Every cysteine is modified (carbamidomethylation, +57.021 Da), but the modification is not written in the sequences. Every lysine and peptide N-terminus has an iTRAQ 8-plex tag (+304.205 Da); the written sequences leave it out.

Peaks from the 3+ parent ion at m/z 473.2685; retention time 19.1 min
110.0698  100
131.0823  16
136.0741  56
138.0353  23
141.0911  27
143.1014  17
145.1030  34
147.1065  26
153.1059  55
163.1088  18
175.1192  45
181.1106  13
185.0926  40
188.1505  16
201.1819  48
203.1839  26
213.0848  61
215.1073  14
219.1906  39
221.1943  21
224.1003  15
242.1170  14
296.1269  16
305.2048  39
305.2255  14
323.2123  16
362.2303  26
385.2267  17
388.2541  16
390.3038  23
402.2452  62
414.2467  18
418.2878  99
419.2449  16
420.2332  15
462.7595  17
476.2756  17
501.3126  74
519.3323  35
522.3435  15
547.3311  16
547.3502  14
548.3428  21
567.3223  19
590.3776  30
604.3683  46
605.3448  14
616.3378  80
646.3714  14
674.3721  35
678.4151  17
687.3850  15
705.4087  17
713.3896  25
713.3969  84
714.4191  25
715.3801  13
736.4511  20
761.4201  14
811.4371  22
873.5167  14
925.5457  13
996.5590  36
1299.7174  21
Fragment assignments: 175.12 is y1, 385.23 is y4-17, 390.30 is a1, 402.25 is y4, 501.31 is y5, 547.33 is b2, 604.37 is b3, 616.34 is y6, 687.39 is b4-18, 705.41 is b4, 713.40 is y7
Ranked matches:
- LEGTPDVGGLR: 65%
- IEGTPDVGGLR: 35%
The I/L forms fit the peaks equally well.
Observed mass: 1416.784 Da

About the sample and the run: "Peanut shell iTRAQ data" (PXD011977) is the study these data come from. The sample material stems from Arachis hypogaea. Sample details: run type: fraction series; material: shell; extract: high-pH reversed-phase peptide fraction; itraq channels: mixed treatment conditions. The peptides come from proteins digested with trypsin. The measurements were made on TripleTOF 5600.